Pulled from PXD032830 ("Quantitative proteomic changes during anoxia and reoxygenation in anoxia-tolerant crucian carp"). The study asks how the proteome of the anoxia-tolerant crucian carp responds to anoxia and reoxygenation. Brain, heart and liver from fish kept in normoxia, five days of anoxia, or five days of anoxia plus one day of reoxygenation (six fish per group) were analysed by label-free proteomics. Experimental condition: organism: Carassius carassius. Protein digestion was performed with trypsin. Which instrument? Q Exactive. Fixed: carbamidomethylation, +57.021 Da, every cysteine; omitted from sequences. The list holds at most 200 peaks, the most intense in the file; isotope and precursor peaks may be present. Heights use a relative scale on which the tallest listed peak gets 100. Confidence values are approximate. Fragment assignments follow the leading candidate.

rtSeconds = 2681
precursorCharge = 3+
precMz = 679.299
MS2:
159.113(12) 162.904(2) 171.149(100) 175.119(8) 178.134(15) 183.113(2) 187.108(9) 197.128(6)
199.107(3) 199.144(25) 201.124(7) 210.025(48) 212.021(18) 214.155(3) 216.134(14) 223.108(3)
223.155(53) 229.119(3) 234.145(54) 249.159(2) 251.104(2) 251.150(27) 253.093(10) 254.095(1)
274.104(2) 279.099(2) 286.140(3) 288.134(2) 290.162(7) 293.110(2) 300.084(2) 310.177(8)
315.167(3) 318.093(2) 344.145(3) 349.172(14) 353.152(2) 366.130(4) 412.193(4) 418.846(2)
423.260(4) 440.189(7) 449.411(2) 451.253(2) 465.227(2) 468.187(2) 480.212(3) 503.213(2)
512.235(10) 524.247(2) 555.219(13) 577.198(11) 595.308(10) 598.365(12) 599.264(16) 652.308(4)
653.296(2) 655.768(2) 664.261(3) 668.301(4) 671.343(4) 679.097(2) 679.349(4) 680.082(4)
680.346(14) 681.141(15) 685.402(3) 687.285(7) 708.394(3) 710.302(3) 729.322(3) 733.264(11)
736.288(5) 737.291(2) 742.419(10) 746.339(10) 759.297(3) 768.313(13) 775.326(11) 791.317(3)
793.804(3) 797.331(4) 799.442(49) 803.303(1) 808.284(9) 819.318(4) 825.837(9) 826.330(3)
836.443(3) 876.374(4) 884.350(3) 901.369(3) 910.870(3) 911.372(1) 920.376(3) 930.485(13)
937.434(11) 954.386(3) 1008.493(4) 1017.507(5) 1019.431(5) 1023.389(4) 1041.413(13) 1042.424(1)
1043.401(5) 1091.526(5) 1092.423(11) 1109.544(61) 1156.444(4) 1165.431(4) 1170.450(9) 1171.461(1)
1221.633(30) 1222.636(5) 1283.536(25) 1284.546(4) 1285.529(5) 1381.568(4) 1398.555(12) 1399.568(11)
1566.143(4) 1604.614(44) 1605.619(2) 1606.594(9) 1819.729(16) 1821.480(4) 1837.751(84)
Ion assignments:
m/z 171.149: a2
m/z 1837.751: y17
m/z 234.145: y2
m/z 199.144: b2
m/z 1283.536: y11
m/z 599.264: y5
m/z 1819.729: y17-H2O
m/z 349.172: y3
m/z 216.134: y2-H2O
m/z 768.313: y13^2
m/z 1041.413: y9
m/z 1398.555: y12
m/z 1399.568: y12+i
m/z 512.235: y4
m/z 746.339: y6
m/z 1170.450: y10
m/z 1023.389: y9-H2O
m/z 366.130: internal SYD
m/z 1284.546: y11+i
m/z 954.386: y8
m/z 910.870: y17-NH3^2
m/z 710.302: b14-H2O^2
m/z 274.104: internal ESG
m/z 911.372: y17-NH3^2+i
m/z 1171.461: y10+i
m/z 1042.424: y9+i
Plausible peptides:
- VVSTGGHDLESGEFSYDSK, carrying a sodium ion in place of a proton (+21.982 Da) at an undetermined site, strong, 90%
Observed mass: 2034.875 Da